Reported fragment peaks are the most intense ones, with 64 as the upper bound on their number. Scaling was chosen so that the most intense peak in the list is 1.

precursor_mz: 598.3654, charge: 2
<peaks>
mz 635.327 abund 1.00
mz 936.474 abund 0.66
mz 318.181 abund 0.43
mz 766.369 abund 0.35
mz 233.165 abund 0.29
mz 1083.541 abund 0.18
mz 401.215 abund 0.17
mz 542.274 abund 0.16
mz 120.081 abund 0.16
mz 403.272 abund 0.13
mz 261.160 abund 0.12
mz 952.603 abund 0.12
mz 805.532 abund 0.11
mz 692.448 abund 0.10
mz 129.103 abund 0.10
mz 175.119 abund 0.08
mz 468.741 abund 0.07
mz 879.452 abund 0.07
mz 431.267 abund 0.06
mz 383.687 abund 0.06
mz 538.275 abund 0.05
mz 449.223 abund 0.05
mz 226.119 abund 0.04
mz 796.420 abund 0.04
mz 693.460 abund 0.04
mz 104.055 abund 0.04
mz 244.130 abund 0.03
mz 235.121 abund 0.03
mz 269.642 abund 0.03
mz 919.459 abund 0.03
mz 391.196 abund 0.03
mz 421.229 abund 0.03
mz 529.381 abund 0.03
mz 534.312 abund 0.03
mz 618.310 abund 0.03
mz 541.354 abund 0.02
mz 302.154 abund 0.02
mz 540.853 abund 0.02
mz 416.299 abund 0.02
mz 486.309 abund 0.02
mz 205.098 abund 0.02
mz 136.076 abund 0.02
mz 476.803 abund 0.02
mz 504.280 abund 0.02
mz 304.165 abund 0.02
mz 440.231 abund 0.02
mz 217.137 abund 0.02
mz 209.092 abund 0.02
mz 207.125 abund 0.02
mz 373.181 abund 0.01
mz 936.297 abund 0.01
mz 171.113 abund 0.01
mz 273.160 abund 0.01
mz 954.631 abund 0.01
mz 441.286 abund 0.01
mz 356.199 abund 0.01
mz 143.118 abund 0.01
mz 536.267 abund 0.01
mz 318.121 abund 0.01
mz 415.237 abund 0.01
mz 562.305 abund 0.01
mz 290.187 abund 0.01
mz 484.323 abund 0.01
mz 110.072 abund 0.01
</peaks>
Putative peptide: DKFLYLLKR (very high, 99%)
PTMs: none; Molecular formula: C58H94N14O13; Mass error: +3.1 ppm; Matched intensity: 18%; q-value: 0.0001; Source protein: Flagella accessory protein I (flaI, Q6LWN4); Location: 152-160; Taxon: Methanococcus maripaludis; Precursor neutral mass: 1194.716 Da; Order taken from the database: L7-K8
Peak labels: 120.081 = immonium F; 403.272 = y6++; 952.603 = y7+; 805.532 = y6+; 692.448 = y5+; 175.119 = y1+; 226.119 = b2-H2O+; 244.130 = b2+; 391.196 = b3+; 529.381 = y4+; 541.354 = y8++ 13C; 540.853 = y8++; 416.299 = y3+; 136.076 = immonium Y; 476.803 = y7++; 504.280 = b4+
Probable co-eluting peptide: IFGLMPHPER, charge 2, m/z 598.82; its peaks: 261.160 = b2+; 318.181 = b3+; 401.215 = y3+; 431.267 = b4+; 538.275 = y4+; 562.305 = b5+; 635.327 = y5+; 766.369 = y6+; 796.420 = b7+; 879.452 = y7+; 936.474 = y8+; 1083.541 = y9+

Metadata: The study covers Nitratidesulfovibrio vulgaris str. Hildenborough and Methanococcus maripaludis S2. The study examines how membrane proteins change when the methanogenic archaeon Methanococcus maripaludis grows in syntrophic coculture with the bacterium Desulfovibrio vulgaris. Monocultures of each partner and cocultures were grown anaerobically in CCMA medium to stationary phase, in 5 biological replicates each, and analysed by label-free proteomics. The sample: treatment: monoculture; material: whole cells; medium: CCMA medium, anaerobic, 37 °C; time: stationary phase. Enzyme used for proteolysis: trypsin. Mass spectrometer: Orbitrap Exploris 480. Fragmentation method: HCD.